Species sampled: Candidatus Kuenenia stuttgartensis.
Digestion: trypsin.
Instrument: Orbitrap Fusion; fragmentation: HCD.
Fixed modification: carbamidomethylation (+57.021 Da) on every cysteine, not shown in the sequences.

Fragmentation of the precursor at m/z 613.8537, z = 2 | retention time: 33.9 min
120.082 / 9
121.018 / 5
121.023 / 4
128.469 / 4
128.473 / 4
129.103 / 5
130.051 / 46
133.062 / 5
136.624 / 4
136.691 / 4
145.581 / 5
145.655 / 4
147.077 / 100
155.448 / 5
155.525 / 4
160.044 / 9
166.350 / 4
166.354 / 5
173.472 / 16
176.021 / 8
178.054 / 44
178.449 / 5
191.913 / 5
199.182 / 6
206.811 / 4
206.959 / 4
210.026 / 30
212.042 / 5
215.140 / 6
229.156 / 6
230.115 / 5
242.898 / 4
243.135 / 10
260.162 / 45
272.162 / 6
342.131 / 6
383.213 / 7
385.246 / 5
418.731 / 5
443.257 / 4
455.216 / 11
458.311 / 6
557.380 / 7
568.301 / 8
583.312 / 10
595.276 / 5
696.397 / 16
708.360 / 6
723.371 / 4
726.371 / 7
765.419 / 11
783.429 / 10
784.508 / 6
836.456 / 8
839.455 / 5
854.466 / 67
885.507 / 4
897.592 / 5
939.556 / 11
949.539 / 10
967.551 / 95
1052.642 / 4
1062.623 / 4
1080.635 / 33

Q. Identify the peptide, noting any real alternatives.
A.
- KPEDIISALLQ	0.99

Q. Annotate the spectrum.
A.
  130.051 y1-NH3
  147.077 y1
  243.135 y2-NH3
  260.162 y2
  272.162 internal ISA
  342.131 internal PED
  383.213 b7-H2O++
  385.246 internal IISA
  418.731 b8-H2O++
  455.216 internal PEDI
  568.301 internal PEDII
  583.312 b5
  696.397 b6
  765.419 b7-H2O
  783.429 b7
  836.456 b8-H2O
  854.466 b8
  939.556 a9
  949.539 b9-H2O
  967.551 b9
  1052.642 a10
  1062.623 b10-H2O
  1080.635 b10

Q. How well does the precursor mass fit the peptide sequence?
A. The calculated m/z equals 613.8532; accordingly, the error equals +0.9 ppm.

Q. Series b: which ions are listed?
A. b5, b6, b7, b8, b9 and b10.

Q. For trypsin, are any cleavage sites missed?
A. Zero missed sites.